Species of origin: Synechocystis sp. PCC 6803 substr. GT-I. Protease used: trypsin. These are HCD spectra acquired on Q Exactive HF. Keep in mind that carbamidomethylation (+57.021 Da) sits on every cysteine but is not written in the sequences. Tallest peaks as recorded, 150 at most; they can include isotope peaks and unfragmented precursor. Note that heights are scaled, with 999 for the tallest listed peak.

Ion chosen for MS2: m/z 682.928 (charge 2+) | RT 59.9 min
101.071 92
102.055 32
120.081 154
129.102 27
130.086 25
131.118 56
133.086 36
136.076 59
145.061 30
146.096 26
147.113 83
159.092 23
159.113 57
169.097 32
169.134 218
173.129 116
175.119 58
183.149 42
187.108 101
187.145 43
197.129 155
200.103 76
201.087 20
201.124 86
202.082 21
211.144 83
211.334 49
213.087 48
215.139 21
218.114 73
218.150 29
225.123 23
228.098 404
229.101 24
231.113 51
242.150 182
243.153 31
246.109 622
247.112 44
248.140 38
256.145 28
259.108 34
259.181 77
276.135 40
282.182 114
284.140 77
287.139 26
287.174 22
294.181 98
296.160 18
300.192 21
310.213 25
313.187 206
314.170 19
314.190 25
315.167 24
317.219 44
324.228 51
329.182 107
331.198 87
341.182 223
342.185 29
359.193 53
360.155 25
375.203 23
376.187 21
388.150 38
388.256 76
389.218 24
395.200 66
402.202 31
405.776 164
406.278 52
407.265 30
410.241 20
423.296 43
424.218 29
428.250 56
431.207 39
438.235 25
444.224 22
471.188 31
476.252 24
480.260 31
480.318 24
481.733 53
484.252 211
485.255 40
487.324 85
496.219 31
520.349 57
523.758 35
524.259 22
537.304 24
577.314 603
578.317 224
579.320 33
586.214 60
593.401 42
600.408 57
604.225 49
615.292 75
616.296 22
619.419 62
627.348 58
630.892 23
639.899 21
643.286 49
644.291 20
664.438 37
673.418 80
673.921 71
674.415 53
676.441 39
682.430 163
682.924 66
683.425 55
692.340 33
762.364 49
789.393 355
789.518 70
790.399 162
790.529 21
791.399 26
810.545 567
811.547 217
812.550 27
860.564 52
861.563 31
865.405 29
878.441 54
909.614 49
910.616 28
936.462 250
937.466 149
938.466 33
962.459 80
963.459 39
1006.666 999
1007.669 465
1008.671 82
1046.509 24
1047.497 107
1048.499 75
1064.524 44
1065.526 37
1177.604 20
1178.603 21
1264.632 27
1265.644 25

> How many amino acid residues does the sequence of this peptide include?
14 residues.

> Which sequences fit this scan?
  SGTLPVPLIVGLAK (99%)

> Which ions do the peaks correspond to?
129.102 y1-H2O, 130.086 y1-NH3, 145.061 b2, 147.113 y1, 201.124 y2-NH3, 218.114 a3, 218.150 y2, 228.098 b3-H2O, 229.101 b3-H2O isotope, 242.150 int GLA, 243.153 int GLA isotope, 246.109 b3, 247.112 b3 isotope, 310.213 int LPV, 324.228 int PLI, 331.198 a4, 341.182 b4-H2O, 342.185 b4-H2O isotope, 359.193 b4, 388.256 y4, 405.776 y8^2, 406.278 y8^2 isotope, 407.265 int LPVP, 423.296 int VPLI, 438.235 b5-H2O, 480.318 int PLIVG, 487.324 y5, 520.349 int PVPLI, 537.304 b6-H2O, 593.401 int PLIVGL, 600.408 y6, 619.419 int PVPLIV, 810.545 y8, 811.547 y8 isotope, 812.550 y8 2nd isotope, 909.614 y9, 910.616 y9 isotope, 1006.666 y10, 1007.669 y10 isotope, 1008.671 y10 2nd isotope
Looks chimeric with: VSIQFPDPWFK, 2+, precursor 682.36. Ions: 187.108 b2, 294.181 y2, 300.192 b3, 428.250 b4, 480.260 y3, 577.314 y4, 692.340 y5, 789.393 y6, 936.462 y7, 1064.524 y8, 1177.604 y9, 1264.632 y10